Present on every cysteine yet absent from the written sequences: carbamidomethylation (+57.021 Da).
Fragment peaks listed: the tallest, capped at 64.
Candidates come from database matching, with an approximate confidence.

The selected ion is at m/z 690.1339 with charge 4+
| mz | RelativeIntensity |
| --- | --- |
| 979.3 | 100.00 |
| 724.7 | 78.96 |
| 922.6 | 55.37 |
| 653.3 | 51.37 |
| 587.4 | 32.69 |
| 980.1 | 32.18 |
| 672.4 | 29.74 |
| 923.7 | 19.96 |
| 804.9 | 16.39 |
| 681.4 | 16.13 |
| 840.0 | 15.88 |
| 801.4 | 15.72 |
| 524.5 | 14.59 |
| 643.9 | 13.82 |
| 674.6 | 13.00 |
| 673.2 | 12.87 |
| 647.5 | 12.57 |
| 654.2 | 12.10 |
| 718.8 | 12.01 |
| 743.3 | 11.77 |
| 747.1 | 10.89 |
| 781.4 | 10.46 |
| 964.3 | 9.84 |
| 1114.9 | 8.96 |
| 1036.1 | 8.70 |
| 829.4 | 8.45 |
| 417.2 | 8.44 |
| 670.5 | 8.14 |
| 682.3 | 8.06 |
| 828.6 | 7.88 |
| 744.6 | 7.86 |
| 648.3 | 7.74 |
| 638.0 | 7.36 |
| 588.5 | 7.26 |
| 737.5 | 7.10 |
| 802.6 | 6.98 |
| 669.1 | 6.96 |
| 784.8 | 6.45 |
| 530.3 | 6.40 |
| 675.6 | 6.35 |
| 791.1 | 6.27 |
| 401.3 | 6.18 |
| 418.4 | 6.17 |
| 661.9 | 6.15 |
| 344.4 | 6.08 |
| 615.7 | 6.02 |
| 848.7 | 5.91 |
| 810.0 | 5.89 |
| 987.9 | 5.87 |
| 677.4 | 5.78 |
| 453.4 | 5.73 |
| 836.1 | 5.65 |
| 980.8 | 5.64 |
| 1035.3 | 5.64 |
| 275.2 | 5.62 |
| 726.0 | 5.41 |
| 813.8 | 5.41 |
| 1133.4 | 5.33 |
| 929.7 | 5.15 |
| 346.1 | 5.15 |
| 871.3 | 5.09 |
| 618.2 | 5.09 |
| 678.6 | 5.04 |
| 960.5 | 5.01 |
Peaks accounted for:
275.2,y3
346.1,y4
417.2,y5
530.3,y6
587.4,y7
588.5,y7 isotope
653.3,b18(3+)
670.5,y8-18
672.4,a6
724.7,b20(3+)
781.4,b22(3+)
801.4,y9
802.6,y9 isotope
804.9,b23(3+)
922.6,b17(2+)
979.3,b18(2+)
1114.9,b21(2+)
Candidates, best first:
1) VLESDRKEPLFGISTGNLITGLAAGAK (confidence 0.99)
Formula: C122H205N33O39; Intensity explained: 52%; Cleavages seen: 7 of 26; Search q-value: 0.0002; Measured neutral mass: 2756.506 Da; Stretches of unproven order: V1-N17, I19-T20, G25-K27

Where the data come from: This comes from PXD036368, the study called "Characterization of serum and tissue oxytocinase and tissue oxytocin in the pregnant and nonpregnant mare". Sample: Equus caballus. The protease here was trypsin. Run on Orbitrap Fusion. MS2 resolution: low (0.5 m/z tolerance).